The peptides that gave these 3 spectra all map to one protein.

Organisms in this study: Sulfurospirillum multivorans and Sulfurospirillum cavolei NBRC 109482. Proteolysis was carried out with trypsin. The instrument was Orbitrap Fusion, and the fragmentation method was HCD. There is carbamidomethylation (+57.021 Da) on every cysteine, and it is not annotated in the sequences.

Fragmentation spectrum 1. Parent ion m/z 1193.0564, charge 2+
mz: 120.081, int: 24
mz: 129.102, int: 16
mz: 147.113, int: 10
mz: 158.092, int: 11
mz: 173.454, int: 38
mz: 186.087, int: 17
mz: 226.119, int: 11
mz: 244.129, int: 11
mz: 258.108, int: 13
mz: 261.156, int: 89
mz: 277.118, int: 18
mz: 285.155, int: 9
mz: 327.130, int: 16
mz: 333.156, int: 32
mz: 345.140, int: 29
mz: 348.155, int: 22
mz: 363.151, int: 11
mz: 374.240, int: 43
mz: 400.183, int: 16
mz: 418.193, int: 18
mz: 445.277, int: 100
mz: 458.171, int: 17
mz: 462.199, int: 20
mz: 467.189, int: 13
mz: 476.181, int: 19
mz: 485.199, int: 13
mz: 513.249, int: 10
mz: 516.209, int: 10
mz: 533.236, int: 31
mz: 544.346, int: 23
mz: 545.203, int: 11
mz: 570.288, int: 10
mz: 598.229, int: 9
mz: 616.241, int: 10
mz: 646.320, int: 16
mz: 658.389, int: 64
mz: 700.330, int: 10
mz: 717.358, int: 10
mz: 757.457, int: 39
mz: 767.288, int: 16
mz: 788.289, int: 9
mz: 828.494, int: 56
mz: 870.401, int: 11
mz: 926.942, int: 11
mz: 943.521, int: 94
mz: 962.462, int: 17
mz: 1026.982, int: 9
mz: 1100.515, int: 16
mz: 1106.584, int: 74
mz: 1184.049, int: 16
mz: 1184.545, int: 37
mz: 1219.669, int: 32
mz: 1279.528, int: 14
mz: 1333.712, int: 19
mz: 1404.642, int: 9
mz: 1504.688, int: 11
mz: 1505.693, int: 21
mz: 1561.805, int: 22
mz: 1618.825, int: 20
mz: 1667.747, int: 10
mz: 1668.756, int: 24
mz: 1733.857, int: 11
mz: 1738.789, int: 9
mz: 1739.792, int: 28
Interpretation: SSTSMSADGPMNLYN[+0.9840]AVNVAINK
Match probability: 99%
Fragment assignments: 129.10: y_1-18 | 147.11: y_1 | 244.13: y_2-17 | 258.11: b_3-18 | 261.16: y_2 | 285.16: internal-AVN | 345.14: b_4-18 | 363.15: b_4 | 374.24: y_3 | 400.18: internal-N[+0.9840]AVN | 445.28: y_4 | 476.18: b_5-18 | 544.35: y_5 | 658.39: y_6 | 757.46: y_7 | 767.29: b_8 | 828.49: y_8 | 943.52: y_9 | 1106.58: y_10 | 1184.05: prec-18^2+ | 1184.55: prec-17^2+ | 1219.67: y_11 | 1279.53: b_13 | 1333.71: y_12 | 1561.81: y_14 | 1618.83: y_15 | 1733.86: y_16

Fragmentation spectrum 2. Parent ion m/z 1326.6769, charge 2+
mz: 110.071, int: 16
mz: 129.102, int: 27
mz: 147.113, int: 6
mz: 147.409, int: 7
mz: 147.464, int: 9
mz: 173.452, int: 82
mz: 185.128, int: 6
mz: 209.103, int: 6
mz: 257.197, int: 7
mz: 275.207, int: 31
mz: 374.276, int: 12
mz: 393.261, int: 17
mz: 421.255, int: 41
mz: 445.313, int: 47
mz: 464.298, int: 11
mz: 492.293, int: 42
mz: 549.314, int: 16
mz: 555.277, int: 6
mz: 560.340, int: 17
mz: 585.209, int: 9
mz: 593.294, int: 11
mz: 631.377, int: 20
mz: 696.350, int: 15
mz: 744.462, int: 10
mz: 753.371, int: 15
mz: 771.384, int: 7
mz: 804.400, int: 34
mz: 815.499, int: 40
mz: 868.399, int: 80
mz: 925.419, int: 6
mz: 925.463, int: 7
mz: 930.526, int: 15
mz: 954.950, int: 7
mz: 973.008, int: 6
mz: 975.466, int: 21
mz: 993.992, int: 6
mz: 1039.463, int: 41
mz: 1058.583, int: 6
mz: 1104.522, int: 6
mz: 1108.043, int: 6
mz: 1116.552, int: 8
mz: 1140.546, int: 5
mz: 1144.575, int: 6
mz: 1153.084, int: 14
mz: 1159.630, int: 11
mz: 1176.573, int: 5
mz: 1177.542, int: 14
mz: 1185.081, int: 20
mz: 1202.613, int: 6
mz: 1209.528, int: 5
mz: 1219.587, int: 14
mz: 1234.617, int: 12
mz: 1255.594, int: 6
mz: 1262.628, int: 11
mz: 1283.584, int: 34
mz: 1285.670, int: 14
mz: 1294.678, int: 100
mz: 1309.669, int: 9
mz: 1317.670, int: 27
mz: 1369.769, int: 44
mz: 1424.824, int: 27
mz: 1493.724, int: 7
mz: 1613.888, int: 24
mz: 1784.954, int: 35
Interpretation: AIVHAGM[+15.9949]GN[+0.9840]GNPFPLTQDALADAVKK
Match probability: 99%
Fragment assignments: 110.07: imm H | 129.10: y_1-18 | 147.11: y_1 | 185.13: b_2 | 209.10: internal-HA | 257.20: y_2-18 | 275.21: y_2 | 374.28: y_3 | 393.26: a_4 | 421.26: b_4 | 445.31: y_4 | 464.30: a_5 | 492.29: b_5 | 549.31: b_6 | 555.28: internal-PLTQD | 560.34: y_5 | 631.38: y_6 | 696.35: b_7 | 744.46: y_7 | 753.37: b_8 | 804.40: b_9-64 | 815.50: y_8 | 868.40: b_9 | 925.42: b_10 | 930.53: y_9 | 954.95: b_19^2+ | 975.47: b_11-64 | 1039.46: b_11 | 1058.58: y_10 | 1104.52: b_22^2+ | 1108.04: y_22-17^2+ | 1116.55: y_22^2+ | 1153.08: y_23-64^2+ | 1159.63: y_11 | 1176.57: y_23-17^2+ | 1185.08: y_23^2+ | 1202.61: y_24-64^2+ | 1219.59: b_13-64 | 1234.62: y_24^2+ | 1255.59: a_13 | 1283.58: b_13 | 1294.68: prec-64^2+ | 1317.67: prec-18^2+ | 1369.77: y_13 | 1493.72: b_15 | 1613.89: y_15 | 1784.95: y_17

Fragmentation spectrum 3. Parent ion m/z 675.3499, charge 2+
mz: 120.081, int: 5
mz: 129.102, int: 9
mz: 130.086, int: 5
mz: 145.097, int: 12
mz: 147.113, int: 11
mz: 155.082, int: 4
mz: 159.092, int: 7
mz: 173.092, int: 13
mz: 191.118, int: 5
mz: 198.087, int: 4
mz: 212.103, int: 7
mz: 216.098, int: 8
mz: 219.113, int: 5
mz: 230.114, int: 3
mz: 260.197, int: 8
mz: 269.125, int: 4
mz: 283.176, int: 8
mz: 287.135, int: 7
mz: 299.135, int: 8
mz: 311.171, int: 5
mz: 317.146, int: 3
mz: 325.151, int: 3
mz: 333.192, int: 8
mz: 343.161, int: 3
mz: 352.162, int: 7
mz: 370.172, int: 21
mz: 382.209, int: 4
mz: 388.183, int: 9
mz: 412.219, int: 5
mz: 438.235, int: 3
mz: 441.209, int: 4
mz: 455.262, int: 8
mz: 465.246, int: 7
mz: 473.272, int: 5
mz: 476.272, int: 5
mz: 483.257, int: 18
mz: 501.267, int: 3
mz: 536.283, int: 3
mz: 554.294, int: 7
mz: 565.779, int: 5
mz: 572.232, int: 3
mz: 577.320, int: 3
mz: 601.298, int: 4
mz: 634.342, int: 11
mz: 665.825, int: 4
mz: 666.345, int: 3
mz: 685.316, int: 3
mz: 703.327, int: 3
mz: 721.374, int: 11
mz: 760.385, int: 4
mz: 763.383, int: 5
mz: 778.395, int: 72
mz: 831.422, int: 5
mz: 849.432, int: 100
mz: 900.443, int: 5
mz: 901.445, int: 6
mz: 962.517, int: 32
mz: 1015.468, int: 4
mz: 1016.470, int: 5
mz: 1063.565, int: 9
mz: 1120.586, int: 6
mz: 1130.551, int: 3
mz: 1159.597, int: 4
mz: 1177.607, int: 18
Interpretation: ATGGTIAGSGTSELK
Match probability: 99%
Fragment assignments: 129.10: y_1-18 | 130.09: y_1-17 | 145.10: a_2 | 147.11: y_1 | 155.08: b_2-18 | 173.09: b_2 | 198.09: internal-TGG-18 | 212.10: b_3-18 | 216.10: internal-TGG | 230.11: b_3 | 260.20: y_2 | 269.13: b_4-18 | 287.14: b_4 | 317.15: internal-TGGT | 370.17: b_5-18 | 388.18: b_5 | 473.27: a_6 | 476.27: y_4 | 483.26: b_6-18 | 501.27: b_6 | 554.29: b_7-18 | 577.32: y_5 | 634.34: y_6 | 666.35: prec-18^2+ | 721.37: y_7 | 760.39: y_8-18 | 778.40: y_8 | 831.42: y_9-18 | 849.43: y_9 | 962.52: y_10 | 1063.57: y_11 | 1120.59: y_12 | 1159.60: y_13-18 | 1177.61: y_13

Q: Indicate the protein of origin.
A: L-asparagine amidohydrolase (ansA, A0AA86AQI4, Sulfurospirillum multivorans).

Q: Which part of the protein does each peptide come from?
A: ATGGTIAGSGTSELK (28-42), SSTSMSADGPMNLYNAVNVAINK (139-161), AIVHAGMGNGNPFPLTQDALADAVKK (260-285).

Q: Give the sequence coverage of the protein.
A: The peptides include 64 of the 348 residues of the protein (18%).